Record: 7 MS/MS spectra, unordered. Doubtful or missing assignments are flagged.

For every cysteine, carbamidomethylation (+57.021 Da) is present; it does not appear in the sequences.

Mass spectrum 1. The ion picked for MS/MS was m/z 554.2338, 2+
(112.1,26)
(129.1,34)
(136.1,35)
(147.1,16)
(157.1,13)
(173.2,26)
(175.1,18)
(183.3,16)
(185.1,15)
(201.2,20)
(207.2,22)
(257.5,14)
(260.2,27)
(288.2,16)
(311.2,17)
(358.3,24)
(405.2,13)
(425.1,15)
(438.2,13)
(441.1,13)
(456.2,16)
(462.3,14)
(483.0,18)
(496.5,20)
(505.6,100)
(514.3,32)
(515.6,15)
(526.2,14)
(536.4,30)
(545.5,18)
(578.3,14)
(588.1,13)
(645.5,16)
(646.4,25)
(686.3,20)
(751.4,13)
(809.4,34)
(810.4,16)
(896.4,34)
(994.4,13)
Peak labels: 147.1 (y1+ +K), 260.2 (y2+ +L), 462.3 (y4+ +SD), 994.4 (y8+), 201.2 (b2+ +LS), 129.1 (y1-H2O+), 358.3 (y3-NH3+), 809.4 (y7-H3PO4+), 405.2 (y7-H3PO4++), 896.4 (y8-H3PO4+), 183.3 (b2-H2O+), 173.2 (a2+), 646.4 (y6-H3PO4+ or b5+), 505.6 (precursor-H3PO4++), 545.5 (precursor-H2O++), 136.1 (imm Y), 810.4 (y7-H3PO4+ 13C)
Matches:
* LSYS[Phospho]DSDLK | 0.65
* LSYSDS[Phospho]DLK | 0.30
Taxon: Homo sapiens

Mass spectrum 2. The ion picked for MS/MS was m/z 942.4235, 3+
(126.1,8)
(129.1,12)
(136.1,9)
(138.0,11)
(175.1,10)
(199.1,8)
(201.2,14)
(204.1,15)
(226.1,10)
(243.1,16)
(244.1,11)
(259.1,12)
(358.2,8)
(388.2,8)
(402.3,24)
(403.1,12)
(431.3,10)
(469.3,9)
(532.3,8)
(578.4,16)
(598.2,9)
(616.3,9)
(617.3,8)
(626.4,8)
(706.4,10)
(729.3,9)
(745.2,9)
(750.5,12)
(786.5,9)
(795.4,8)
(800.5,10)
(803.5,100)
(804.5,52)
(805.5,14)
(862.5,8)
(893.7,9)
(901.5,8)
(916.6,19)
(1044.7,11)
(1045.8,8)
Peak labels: 175.1 (y1+ +R), 431.3 (y3+ +QQ), 578.4 (y4+ +F), 706.4 (y5+ +Q), 803.5 (y6+ +P), 402.3 (y6++), 916.6 (y7+ +I), 1044.7 (y8+ +Q), 862.5 (y14++), 358.2 (b3+ +EVE), 616.3 (b5+ +EE), 729.3 (b6+ +L), 800.5 (b7+ +A), 901.5 (b8+ +T), 786.5 (y6-NH3+), 469.3 (b4-H2O+), 598.2 (b5-H2O+), 201.2 (a2+), 804.5 (y6+ 13C), 1045.8 (y8+ 13C)
Matches:
* EVEEELATSGGQS[Phospho]PTGEQIPQFQQR | 0.75
* EVEEELATSGGQSPT[Phospho]GEQIPQFQQR | 0.10
* EVEEELATS[Phospho]GGQSPTGEQIPQFQQR | 0.10
Taxon: Homo sapiens

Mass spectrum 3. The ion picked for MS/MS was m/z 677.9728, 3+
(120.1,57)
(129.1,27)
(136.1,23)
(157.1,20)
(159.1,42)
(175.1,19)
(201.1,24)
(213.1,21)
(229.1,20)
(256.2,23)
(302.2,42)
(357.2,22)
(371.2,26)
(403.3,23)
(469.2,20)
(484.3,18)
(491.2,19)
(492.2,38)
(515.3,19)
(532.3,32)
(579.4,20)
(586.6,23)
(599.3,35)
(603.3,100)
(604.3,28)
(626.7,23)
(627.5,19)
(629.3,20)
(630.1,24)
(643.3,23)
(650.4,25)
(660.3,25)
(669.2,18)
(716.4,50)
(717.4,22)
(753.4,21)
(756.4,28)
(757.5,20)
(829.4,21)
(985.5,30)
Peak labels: 175.1 (y1+ +R), 403.3 (y3+ +LD), 532.3 (y4+ +E), 603.3 (y5+ +A), 302.2 (y5++), 716.4 (y6+ +L), 357.2 (b4-H3PO4+), 643.3 (b7-H3PO4+), 829.4 (b9-H3PO4+), 157.1 (b2-H3PO4+ or y1-H2O+), 515.3 (b6-H3PO4+ or y4-NH3+), 120.1 (imm F), 604.3 (y5+ 13C), 717.4 (y6+ 13C)
Matches:
* SS[Phospho]LSSAQADFNQLAELDR | 0.45
* S[Phospho]SLSSAQADFNQLAELDR | 0.40
* SSLS[Phospho]SAQADFNQLAELDR | 0.05
Taxon: Homo sapiens

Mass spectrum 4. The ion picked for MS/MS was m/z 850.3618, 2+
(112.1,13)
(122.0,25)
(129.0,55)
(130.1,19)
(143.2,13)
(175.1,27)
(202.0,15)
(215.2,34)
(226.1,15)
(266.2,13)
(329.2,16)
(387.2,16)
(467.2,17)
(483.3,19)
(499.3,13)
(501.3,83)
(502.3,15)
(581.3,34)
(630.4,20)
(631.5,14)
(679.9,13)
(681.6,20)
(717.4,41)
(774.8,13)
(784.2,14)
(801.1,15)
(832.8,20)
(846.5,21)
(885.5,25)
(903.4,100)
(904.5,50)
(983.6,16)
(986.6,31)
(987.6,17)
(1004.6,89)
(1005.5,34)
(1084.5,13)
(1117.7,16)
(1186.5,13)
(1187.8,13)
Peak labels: 175.1 (y1+ +R), 501.3 (y4+ +PQT), 630.4 (y5+ +E), 717.4 (y6+ +S), 846.5 (y7+ +E), 903.4 (y8+ +G), 1004.6 (y9+ +T), 1117.7 (y10+ +L), 801.1 (y14++), 215.2 (b2+ +VD), 329.2 (b3+ +N), 983.6 (b9+), 387.2 (y3-NH3+), 483.3 (y4-H2O+), 1186.5 (y11-H3PO4+), 885.5 (b9-H3PO4+ or y8-H2O+), 502.3 (y4+ 13C), 904.5 (y8+ 13C), 1005.5 (y9+ 13C)
Matches:
* VDNSS[Phospho]LTGESEPQTR | 0.55
* VDNS[Phospho]SLTGESEPQTR | 0.40

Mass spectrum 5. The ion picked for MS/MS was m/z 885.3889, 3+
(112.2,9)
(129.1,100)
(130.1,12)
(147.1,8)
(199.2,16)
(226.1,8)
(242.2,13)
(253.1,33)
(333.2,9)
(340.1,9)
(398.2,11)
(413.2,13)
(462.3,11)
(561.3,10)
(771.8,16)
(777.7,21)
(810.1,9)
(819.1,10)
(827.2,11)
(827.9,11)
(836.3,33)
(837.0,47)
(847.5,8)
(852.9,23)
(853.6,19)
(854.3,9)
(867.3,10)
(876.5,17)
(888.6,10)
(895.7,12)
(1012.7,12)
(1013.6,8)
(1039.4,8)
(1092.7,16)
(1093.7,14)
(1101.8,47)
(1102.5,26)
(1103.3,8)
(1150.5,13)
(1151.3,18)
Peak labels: none
Matches: unidentified

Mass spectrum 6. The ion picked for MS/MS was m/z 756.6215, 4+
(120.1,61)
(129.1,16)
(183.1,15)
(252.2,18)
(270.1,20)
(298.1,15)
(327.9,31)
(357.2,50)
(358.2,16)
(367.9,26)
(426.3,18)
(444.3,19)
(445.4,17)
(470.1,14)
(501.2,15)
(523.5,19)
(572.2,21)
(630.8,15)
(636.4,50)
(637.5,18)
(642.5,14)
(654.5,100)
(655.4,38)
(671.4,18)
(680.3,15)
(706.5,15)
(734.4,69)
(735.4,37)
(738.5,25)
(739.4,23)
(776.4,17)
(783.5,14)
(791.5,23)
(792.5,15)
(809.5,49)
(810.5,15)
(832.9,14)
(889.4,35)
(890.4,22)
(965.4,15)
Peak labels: none
Matches: no peptide assigned

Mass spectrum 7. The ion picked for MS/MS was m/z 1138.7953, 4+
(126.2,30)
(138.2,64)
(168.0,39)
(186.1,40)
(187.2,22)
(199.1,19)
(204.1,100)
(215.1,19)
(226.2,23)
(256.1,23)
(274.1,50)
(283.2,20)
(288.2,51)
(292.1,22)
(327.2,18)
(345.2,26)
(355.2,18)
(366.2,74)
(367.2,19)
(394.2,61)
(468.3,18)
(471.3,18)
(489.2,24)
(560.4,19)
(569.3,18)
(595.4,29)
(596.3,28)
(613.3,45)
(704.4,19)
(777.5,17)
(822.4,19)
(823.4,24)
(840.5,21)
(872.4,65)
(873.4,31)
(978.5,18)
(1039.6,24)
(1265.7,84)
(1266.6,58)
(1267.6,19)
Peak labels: none
Matches: none found

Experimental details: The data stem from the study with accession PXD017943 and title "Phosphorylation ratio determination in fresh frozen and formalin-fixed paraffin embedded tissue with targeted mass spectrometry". Species: Homo sapiens. Instrument: Orbitrap Fusion Lumos. MS2 resolution: low (0.5 m/z tolerance).